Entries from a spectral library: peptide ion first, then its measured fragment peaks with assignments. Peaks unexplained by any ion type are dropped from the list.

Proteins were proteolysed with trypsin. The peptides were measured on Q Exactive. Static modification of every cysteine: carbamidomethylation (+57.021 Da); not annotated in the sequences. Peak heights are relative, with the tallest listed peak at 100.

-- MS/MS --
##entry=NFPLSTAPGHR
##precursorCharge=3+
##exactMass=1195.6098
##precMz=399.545
      m/z INTENSITY       Ion
 110.0718        23 immonium H
 120.0814       100 immonium F
 158.0926         5    y1-NH3
 175.1196        36        y1
 183.1496        56 internal PL-CO
 195.0882         4 internal GH
 211.1448        17 internal PL
 233.6299        22     y4 2+
 234.1243        56        a2
 280.1669         6 internal PLS-H2O
 292.1420         6 internal PGH
 295.1506         4    y2-NH3
 298.1775         7 internal PLS
 312.1787         5        y2
 352.1726         4    y3-NH3
 369.2007        20        y3
 449.2257        18    y4-NH3
 466.2535        64        y4
 537.2897        12        y5
 638.3378        14        y6
 725.3732        63        y7
 838.4537        21        y8
Reliability: 99%

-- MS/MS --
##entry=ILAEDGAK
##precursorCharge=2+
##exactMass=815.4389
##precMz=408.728
      m/z INTENSITY       Ion
 102.0555         5 immonium E
 129.0659         3 internal GA
 129.1026        38    y1-H2O
 130.0865        18    y1-NH3
 147.1132        38        y1
 157.1341        25 internal LA-CO
 173.0558         4 internal DG
 173.0922         7 internal AE-CO
 185.1284         9 internal LA
 199.1806        69        a2
 201.0874        13 internal AE
 218.1506        11        y2
 227.1758        16        b2
 244.0930         9 internal DGA
 258.1451         5    y3-NH3
 275.1719        64        y3
 302.0982         5 internal EDG
 316.1131         4 internal AED
 373.1362         6 internal AEDG
 390.1992        40        y4
 501.2294        10    y5-H2O
 519.2416        16        y5
 590.2795       100        y6
 703.3681        44        y7
Reliability: 95%

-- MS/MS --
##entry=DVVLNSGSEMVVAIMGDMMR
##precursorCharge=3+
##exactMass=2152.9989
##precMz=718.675
      m/z INTENSITY       Ion
 104.0533        37 immonium M
 175.1193        37        y1
 187.1080        80        a2
 213.1594         9 internal VL
 215.1028        75        b2
 304.0963         9 internal MGD
 314.1717        47        b3
 427.2552         9        b4
 437.1999        40        y3
 609.2505        97        y5
 740.2904       100        y6
 901.4174        10        b9
 924.4113        52        y8
1023.4722        43        y9
Reliability: 99%